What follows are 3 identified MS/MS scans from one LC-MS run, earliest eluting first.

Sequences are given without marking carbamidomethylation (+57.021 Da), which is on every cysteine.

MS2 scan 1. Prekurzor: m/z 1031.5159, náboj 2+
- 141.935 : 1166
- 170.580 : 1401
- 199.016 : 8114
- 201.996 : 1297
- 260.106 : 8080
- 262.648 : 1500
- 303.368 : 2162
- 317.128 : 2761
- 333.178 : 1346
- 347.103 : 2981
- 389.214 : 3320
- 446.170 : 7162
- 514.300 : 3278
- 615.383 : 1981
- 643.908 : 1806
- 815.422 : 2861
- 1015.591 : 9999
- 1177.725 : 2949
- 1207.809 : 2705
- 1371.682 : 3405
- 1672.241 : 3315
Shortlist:
  VCGEVSDGDKPGFVIINQK (good)
PTMs: only the fixed ones
Precursor error: -1.4 ppm
Share of listed intensity explained: 54%
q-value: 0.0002
Fragment annotation: y(9) = 1015.591, b(2) = 260.106, b(4) = 446.170, y(3) = 389.214, int(PGFVI) = 514.300, int(CGE) = 347.103, b(3) = 317.128, y(5) = 615.383

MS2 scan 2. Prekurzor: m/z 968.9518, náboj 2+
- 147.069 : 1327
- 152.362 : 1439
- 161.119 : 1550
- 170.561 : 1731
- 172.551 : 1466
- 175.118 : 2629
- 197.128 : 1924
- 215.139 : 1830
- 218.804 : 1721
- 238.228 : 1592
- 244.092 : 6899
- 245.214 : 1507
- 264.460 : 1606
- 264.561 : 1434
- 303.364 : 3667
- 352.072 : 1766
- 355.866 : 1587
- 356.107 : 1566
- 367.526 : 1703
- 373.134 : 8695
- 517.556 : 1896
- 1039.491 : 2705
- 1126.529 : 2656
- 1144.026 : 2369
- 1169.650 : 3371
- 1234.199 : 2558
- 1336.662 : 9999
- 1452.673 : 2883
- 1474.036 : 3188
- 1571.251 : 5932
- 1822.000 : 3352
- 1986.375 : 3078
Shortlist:
  NEEIDPLSASAEYELEK (good)
PTMs: none
Precursor error: -3.0 ppm
Share of listed intensity explained: 35%
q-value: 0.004
Fragment annotation: y(12) = 1336.662, b(3) = 373.134, b(2) = 244.092, y(9) = 1039.491, y(10) = 1126.529, b(3)-NH3 = 356.107

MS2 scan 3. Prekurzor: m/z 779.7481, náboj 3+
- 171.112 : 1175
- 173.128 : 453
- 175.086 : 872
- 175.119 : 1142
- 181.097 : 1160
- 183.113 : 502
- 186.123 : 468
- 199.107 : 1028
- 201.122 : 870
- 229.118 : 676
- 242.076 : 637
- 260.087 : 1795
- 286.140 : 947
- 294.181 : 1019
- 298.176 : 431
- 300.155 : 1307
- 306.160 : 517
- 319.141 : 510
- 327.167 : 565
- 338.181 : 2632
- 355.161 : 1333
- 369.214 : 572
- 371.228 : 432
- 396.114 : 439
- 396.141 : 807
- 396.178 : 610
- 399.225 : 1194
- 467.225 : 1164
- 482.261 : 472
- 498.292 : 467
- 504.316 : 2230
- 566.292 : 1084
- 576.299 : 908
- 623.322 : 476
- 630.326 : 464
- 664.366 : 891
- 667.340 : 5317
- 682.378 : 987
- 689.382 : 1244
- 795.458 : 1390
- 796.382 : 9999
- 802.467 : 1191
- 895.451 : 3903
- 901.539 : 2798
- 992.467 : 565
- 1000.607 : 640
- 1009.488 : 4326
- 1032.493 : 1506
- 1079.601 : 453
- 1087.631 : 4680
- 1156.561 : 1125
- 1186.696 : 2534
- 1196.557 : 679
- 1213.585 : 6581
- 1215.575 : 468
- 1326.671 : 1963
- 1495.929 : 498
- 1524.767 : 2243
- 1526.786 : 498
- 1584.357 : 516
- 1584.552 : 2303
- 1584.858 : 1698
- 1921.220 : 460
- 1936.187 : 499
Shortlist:
  LGEVVTTIPTIGFNVETVEYR (firm)
PTMs: none
Precursor error: -1.7 ppm
Share of listed intensity explained: 61%
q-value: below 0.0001
Fragment annotation: y(6) = 796.382, y(10) = 1213.585, y(5) = 667.340, y(8) = 1009.488, y(7) = 895.451, y(2) = 338.181, y(13) = 1524.767, y(11) = 1326.671, b(8)-H2O = 795.458, b(3) = 300.155, b(4) = 399.225, b(2) = 171.112, y(3) = 467.225, int(PT-H2O) = 181.097, y(1) = 175.119, y(9) = 1156.561, y(4) = 566.292, int(PT) = 199.107, b(7)-H2O = 682.378, int(GEV) = 286.140, int(VT) = 201.122, y(10)-NH3 = 1196.557, int(EV) = 229.118, int(PTIG) = 369.214, y(8)-NH3 = 992.467, int(GFN) = 319.141, int(VT-H2O) = 183.113, b(5) = 498.292, int(PTIGFN) = 630.326, int(VT-CO) = 173.128, a(4) = 371.228

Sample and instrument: Source organism: Schistosoma mansoni. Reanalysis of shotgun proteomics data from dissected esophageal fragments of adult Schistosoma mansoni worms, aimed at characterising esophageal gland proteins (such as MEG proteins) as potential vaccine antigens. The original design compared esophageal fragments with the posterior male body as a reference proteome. Experimental condition: material: esophageal fragment of adult worm; time: adult, 45 days after mouse infection. Digested with trypsin. Acquired on Q Exactive HF.